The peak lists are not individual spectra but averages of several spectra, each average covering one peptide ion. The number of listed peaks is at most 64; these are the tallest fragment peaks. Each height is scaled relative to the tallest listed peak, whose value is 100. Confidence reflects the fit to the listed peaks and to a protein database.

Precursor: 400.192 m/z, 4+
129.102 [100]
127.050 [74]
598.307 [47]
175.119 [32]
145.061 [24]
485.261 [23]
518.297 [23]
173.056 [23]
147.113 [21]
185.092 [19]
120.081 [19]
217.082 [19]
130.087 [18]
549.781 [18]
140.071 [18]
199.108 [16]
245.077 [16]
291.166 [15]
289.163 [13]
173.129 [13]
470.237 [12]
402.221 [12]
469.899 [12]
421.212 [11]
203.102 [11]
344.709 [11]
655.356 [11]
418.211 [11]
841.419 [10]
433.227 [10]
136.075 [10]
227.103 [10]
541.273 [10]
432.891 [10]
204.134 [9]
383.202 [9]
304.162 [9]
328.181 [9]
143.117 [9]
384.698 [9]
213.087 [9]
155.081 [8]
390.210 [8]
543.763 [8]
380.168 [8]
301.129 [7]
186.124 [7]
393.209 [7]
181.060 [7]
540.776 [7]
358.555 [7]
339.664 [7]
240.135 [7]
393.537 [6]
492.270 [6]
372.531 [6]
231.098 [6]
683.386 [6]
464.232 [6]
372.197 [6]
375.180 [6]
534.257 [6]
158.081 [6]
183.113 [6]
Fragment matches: 147.11 [y1 +K]; 204.13 [y2 +G]; 291.17 [y3 +S]; 518.30 [y6 +GGI]; 655.36 [y7 +H]; 328.18 [y7^2]; 841.42 [y9 +AD]; 421.21 [y9^2]; 485.26 [y10^2 +K]; 549.78 [y11^2 +E]; 598.31 [y12^2 +P]; 432.89 [y13^3 +T]; 173.06 [b2 +GD]; 129.10 [y1-18]; 130.09 [y1-17]; 186.12 [y2-18]; 540.78 [y11-18^2]; 541.27 [y11-17^2]; 145.06 [a2]; 433.23 [y13^3 M+1]
Top hit: GDETPEKADHGGISGK (confidence 99%)
PTMs: none
Chemical formula: C65H104N20O27
Calculated monoisotopic mass: 1596.7380 Da
Protein match: Uncharacterized tRNA/rRNA methyltransferase YfiF (yfiF, P0AGJ5)

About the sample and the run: The biological material was derived from Escherichia coli. Fragmented by HCD.